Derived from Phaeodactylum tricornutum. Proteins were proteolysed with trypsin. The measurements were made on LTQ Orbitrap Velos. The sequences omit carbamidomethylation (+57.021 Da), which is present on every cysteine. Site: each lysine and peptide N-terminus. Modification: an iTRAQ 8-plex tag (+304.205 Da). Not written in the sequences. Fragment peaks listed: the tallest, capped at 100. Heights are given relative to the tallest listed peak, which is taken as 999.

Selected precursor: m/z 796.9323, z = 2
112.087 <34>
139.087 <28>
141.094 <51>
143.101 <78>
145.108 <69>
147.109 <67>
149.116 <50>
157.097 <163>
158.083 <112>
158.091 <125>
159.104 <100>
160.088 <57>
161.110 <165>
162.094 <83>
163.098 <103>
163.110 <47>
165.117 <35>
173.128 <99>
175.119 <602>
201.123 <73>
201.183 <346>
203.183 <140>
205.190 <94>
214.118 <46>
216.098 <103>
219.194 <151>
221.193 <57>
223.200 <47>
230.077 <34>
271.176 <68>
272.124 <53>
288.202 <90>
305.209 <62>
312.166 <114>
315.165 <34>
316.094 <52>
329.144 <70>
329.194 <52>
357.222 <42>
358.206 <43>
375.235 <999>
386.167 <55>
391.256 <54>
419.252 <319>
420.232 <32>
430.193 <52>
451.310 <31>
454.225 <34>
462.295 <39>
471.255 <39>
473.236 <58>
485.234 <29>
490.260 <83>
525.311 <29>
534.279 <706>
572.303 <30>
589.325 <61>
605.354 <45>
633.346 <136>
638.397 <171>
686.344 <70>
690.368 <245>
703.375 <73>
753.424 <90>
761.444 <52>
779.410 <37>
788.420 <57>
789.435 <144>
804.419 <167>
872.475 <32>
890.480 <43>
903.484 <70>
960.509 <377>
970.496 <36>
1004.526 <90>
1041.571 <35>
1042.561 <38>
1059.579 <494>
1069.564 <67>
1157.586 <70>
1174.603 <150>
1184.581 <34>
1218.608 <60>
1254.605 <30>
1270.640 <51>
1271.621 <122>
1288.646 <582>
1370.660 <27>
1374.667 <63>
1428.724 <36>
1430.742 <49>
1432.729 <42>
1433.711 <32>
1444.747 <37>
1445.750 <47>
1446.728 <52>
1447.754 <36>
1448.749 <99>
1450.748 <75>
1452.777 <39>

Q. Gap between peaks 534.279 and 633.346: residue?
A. The match is valine (V): gap 99.067, residue mass 99.068.

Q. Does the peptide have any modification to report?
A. No reportable modification.

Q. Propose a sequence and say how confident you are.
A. NDVGVTNVDSIR
Chance of being right: 0.99

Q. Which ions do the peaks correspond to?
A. 112.087 [Imm-R-NH3]; 157.097 [internal VG]; 158.091 [y_1-NH3]; 173.128 [internal VT-CO]; 175.119 [y_1]; 201.123 [internal VT]; 214.118 [internal NV]; 216.098 [internal TN]; 271.176 [y_2-NH3]; 272.124 [internal DVG]; 288.202 [y_2]; 305.209 [intact tag]; 315.165 [internal VTN]; 329.144 [internal NVD]; 357.222 [y_3-H2O]; 358.206 [y_3-NH3]; 375.235 [y_3]; 391.256 [a_1]; 419.252 [b_1]; 430.193 [internal TNVD]; 473.236 [y_4-NH3]; 490.260 [y_4]; 534.279 [b_2]; 572.303 [y_5-NH3]; 589.325 [y_5]; 605.354 [a_3]; 633.346 [b_3]; 686.344 [y_6-NH3]; 690.368 [b_4]; 703.375 [y_6]; 761.444 [a_5]; 788.420 [prec-NH3²⁺]; 789.435 [b_5]; 804.419 [y_7]; 872.475 [b_6-H2O]; 890.480 [b_6]; 903.484 [y_8]; 960.509 [y_9]; 1004.526 [b_7]; 1041.571 [y_10-H2O]; 1042.561 [y_10-NH3]; 1059.579 [y_10]; 1157.586 [y_11-NH3]; 1174.603 [y_11]; 1218.608 [b_9]; 1288.646 [b_10-NH3]

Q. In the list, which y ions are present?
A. y1, y2, y3, y4, y5, y6, y7, y8, y9, y10 and y11.

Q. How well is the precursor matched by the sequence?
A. We calculate m/z 796.9309, so the error is +1.8 ppm.

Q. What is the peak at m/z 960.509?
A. The peak at m/z 960.509 belongs to y_9, i.e. the last 9 residues (GVTNVDSIR), charge 1+.